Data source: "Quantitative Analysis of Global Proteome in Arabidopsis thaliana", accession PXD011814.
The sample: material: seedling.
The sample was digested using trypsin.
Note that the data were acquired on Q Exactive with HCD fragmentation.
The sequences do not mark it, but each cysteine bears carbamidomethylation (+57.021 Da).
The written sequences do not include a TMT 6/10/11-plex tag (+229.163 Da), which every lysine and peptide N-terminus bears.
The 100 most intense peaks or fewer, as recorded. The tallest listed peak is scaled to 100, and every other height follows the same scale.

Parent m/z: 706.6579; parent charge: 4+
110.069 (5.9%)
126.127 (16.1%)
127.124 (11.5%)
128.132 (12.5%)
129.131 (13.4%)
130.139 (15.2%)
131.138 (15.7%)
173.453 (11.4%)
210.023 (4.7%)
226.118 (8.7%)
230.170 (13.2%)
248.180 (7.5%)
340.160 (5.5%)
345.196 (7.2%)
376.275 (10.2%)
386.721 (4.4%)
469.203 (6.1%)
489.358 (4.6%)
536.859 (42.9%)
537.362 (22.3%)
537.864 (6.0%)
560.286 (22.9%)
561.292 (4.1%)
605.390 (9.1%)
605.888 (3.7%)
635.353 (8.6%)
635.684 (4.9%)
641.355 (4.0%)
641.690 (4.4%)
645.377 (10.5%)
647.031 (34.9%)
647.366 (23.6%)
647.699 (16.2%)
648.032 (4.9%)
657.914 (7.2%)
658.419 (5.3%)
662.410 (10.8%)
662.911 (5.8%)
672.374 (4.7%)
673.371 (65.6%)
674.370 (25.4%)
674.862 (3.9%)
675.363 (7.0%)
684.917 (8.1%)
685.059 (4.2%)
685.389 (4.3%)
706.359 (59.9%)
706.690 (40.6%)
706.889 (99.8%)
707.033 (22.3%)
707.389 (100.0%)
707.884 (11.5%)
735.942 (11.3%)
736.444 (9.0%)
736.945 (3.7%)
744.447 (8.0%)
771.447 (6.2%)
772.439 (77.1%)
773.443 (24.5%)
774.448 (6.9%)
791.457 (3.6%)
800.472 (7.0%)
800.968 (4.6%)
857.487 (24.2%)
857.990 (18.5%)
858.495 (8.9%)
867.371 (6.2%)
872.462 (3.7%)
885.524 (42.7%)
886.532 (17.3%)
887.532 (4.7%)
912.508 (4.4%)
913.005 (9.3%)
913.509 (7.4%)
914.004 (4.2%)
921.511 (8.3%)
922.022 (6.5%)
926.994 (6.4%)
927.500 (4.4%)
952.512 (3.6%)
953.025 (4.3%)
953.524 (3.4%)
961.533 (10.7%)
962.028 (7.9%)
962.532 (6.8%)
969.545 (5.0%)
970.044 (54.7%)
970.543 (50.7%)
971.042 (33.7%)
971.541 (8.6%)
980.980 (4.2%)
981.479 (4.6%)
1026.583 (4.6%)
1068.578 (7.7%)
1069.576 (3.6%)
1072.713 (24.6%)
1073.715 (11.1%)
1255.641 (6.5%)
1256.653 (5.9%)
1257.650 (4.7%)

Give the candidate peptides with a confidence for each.
1) EGGSIVLPQNEFNHPELKK 99%

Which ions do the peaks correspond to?
* 110.069 = immonium H
* 126.127 = reporter
* 127.124 = reporter
* 128.132 = reporter
* 129.131 = reporter
* 130.139 = reporter
* 131.138 = reporter
* 226.118 = int. PQ
* 230.170 = whole tag
* 340.160 = int. PQN
* 376.275 = y1
* 469.203 = int. PQNE
* 536.859 = y5²⁺
* 537.362 = y5²⁺ 13C
* 537.864 = y5²⁺ 13C2
* 560.286 = b4
* 561.292 = b4 13C
* 605.390 = y6²⁺
* 605.888 = y6²⁺ 13C
* 645.377 = a5
* 647.031 = y12³⁺
* 647.366 = y12³⁺ 13C
* 647.699 = y12³⁺ 13C2
* 648.032 = y12³⁺ 13C3
* 662.410 = y7²⁺
* 662.911 = y7²⁺ 13C
* 673.371 = b5
* 674.370 = b5 13C
* 735.942 = y8²⁺
* 736.444 = y8²⁺ 13C
* 736.945 = y8²⁺ 13C2
* 744.447 = a6
* 772.439 = b6
* 773.443 = b6 13C
* 774.448 = b6 13C2
* 791.457 = y9-H2O²⁺
* 800.472 = y9²⁺
* 800.968 = y9²⁺ 13C
* 857.487 = y10²⁺
* 857.990 = y10²⁺ 13C
* 858.495 = y10²⁺ 13C2
* 885.524 = b7
* 886.532 = b7 13C
* 887.532 = b7 13C2
* 912.508 = y11-H2O²⁺
* 913.005 = y11-NH3²⁺
* 913.509 = y11-NH3²⁺ 13C
* 914.004 = y11-NH3²⁺ 13C2
* 921.511 = y11²⁺
* 961.533 = y12-NH3²⁺
* 962.028 = y12-NH3²⁺ 13C
* 962.532 = y12-NH3²⁺ 13C2
* 970.044 = y12²⁺
* 970.543 = y12²⁺ 13C
* 971.042 = y12²⁺ 13C2
* 971.541 = y12²⁺ 13C3
* 980.980 = b16-NH3²⁺
* 981.479 = b16-NH3²⁺ 13C
* 1026.583 = y13²⁺
* 1072.713 = y5
* 1073.715 = y5 13C